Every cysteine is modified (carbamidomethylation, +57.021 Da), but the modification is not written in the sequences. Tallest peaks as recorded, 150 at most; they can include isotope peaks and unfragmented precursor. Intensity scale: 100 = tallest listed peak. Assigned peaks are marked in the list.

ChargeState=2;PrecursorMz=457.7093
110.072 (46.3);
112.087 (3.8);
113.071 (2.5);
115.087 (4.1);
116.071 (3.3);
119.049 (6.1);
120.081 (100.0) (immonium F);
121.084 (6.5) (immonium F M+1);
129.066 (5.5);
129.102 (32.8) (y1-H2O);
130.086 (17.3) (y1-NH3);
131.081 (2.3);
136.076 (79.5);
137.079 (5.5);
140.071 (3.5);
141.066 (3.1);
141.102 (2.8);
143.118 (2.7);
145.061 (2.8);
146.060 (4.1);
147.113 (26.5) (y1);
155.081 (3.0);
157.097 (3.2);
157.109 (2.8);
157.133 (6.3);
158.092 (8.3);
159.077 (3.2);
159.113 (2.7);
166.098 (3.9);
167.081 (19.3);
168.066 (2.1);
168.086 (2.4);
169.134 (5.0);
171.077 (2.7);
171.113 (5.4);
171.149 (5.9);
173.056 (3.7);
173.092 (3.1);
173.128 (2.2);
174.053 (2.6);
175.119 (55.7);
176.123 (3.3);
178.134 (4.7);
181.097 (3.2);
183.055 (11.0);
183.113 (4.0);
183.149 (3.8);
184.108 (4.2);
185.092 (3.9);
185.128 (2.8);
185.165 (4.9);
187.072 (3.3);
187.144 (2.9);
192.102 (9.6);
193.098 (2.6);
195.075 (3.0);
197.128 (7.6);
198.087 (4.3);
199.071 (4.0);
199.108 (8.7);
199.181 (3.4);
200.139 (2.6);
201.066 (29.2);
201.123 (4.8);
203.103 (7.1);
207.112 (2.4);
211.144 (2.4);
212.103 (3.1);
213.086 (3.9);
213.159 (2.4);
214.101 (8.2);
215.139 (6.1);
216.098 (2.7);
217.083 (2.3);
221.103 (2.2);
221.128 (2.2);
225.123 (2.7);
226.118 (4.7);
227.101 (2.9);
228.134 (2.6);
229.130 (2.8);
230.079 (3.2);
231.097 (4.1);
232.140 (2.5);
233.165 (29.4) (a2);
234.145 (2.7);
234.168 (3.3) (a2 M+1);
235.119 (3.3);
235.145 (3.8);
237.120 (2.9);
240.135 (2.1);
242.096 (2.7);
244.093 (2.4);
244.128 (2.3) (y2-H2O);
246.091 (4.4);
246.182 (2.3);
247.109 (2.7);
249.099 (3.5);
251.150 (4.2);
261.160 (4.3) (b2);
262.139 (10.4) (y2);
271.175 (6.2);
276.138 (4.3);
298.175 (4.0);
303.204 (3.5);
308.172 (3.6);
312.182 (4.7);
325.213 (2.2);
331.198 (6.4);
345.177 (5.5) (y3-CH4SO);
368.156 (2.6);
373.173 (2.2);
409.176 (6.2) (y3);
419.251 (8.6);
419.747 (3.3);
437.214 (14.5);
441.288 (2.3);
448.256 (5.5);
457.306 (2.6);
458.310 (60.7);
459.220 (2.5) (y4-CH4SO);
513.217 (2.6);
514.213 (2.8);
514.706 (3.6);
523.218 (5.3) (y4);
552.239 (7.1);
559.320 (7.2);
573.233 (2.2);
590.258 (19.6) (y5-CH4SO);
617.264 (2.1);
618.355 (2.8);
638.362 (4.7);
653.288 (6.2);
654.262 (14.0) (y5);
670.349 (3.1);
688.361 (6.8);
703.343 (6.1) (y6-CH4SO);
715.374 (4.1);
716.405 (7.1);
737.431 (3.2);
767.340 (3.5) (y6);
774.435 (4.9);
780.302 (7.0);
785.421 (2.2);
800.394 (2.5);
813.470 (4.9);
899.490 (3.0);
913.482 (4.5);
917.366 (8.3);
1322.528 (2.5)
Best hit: FLMNM[Oxidation]DK (high)
Formula: C39H63N9O12S2 | Precursor mass error: +0.3 ppm | Intensity explained: 27% | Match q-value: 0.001 | Observed mass: 913.404 Da

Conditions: Species in the dataset: Spodoptera frugiperda and Trichoplusia ni. Sample details: strain: Sf21; material: cells; extract: tryptic peptides, high pH reversed-phase prefractionated; method: MaxQuant Andromeda peak list, HCD FTMS. The enzyme used for digestion was trypsin. Multiply charged fragments may be listed at their singly charged m/z, since the data were charge-deconvoluted.